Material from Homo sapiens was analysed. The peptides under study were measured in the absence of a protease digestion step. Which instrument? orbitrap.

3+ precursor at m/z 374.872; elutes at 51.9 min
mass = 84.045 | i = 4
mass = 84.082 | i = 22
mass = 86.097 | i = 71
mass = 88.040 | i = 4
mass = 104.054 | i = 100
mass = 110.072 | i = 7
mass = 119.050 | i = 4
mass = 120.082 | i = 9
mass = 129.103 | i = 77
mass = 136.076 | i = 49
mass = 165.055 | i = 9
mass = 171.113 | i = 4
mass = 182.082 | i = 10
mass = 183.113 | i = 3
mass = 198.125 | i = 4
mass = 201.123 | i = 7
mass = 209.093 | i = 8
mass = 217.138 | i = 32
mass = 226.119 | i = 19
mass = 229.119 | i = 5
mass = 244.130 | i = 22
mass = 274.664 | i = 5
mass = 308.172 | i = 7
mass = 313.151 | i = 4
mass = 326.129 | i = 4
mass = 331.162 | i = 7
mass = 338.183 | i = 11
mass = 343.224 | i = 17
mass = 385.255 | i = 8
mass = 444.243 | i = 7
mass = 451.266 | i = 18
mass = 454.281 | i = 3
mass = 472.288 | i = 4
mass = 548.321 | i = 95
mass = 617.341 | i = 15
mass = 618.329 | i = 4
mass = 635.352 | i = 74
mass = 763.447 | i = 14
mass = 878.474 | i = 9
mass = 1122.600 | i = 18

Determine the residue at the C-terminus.
Y = tyrosine.

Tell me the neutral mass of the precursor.
The expression (m/z − 1.00728) × 3 evaluates to 1121.594 Da.

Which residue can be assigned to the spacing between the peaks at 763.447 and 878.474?
The match is aspartate (D): gap 115.027, residue mass 115.027.

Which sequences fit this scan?
MLDKSPIRY
Estimated confidence: secure, 99%

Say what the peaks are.
imm(M) at 104.054, y(4) at 548.321, y(5) at 635.352, imm(L/I) at 86.097, imm(Y) at 136.076, a(2) at 217.138, imm(K-NH3) at 84.082, int. DK at 244.130, precursor at 1122.600, y(3) at 451.266, y(5)-H2O at 617.341, y(6) at 763.447, y(2) at 338.183, y(1) at 182.082, y(7) at 878.474, int. LDKS at 444.243, int. LD-CO at 201.123, int. DKS at 331.162, int. LD at 229.119, y(4)++ at 274.664, int. DKS-H2O at 313.151, y(5)-NH3 at 618.329, imm(D) at 88.040, int. SPIR at 454.281

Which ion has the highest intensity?
m/z 104.054: imm(M), the immonium ion of methionine.

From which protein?
Acylamino-acid-releasing enzyme (APEH, P13798), residues 651 to 659.